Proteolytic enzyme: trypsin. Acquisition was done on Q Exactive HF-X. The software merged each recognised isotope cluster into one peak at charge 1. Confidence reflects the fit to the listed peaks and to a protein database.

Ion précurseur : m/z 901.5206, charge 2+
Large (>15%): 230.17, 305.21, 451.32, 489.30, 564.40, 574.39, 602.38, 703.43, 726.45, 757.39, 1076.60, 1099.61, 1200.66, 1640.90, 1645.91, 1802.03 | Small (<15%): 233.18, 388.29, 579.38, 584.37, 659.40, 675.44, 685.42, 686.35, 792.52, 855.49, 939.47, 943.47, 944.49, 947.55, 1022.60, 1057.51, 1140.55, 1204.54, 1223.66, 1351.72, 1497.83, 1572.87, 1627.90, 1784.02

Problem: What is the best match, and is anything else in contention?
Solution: (+304.21)-PSLTPFEFQK(+304.21), 99%

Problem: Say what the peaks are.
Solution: 1802.03 -> p, 1099.61 -> y6, 703.43 -> b4, 451.32 -> y1, 602.38 -> b3, 305.21 -> whole tag, 726.45 -> y3, 489.30 -> b2, 1200.66 -> y7, 574.39 -> a3, 1076.60 -> b7, 579.38 -> y2, 855.49 -> y4, 584.37 -> b3-H2O, 1351.72 -> b9, 947.55 -> b6, 675.44 -> a4, 685.42 -> b4-H2O, 1223.66 -> b8